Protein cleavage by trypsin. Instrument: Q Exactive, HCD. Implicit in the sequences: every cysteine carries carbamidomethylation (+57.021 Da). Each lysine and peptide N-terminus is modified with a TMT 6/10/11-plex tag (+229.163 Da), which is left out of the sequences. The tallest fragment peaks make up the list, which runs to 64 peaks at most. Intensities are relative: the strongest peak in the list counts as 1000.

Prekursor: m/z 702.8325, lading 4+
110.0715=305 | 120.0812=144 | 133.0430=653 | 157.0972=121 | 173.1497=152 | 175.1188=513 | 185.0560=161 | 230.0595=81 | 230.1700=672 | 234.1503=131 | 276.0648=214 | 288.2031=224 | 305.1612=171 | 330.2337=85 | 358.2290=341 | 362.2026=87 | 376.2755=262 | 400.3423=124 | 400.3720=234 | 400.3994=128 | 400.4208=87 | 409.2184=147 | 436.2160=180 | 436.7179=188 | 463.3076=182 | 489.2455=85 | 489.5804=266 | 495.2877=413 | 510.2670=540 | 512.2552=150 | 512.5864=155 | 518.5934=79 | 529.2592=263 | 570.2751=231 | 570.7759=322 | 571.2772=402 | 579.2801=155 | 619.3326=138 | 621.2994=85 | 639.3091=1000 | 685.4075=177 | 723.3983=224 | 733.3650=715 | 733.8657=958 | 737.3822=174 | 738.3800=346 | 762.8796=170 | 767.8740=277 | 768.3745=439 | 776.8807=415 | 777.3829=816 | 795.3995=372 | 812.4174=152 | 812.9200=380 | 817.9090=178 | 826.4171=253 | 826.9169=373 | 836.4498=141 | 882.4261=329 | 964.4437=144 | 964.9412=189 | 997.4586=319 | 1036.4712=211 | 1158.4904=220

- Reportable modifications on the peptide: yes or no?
  No reportable modification.

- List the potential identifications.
  QHIDELRDNDSVCDSGVETSFR (99%)

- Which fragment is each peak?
  * 175.1188 = y1
* 409.2184 = y3
* 510.2670 = y4
* 639.3091 = y5
* 738.3800 = y6
* 795.3995 = y7
* 882.4261 = y8
* 997.4586 = y9
* 358.2290 = b1
* 495.2877 = b2
* 723.3983 = b4
* 362.2026 = b4(2+)
* 733.3650 = b10(2+)
* 489.2455 = b10(3+)
* 776.8807 = b11(2+)
* 826.4171 = b12(2+)
* 305.1612 = y2-NH3
* 621.2994 = y5-H2O
* 777.3829 = y7-H2O
* 767.8740 = b11-H2O(2+)
* 768.3745 = b11-NH3(2+)
* 817.9090 = b12-NH3(2+)
* 330.2337 = a1
* 157.0972 = internal GV
* 276.0648 = internal CD
* 110.0715 = immonium H
* 120.0812 = immonium F
* 133.0430 = immonium C(cam)
* 230.1700 = cleaved tag
* 733.8657 = b10(2+) 13C
* 826.9169 = b12(2+) 13C

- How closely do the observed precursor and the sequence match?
  Referenced to the computed m/z of 702.8319, the error is +0.9 ppm.

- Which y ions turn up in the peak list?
  y1, y3, y4, y5, y6, y7, y8 and y9.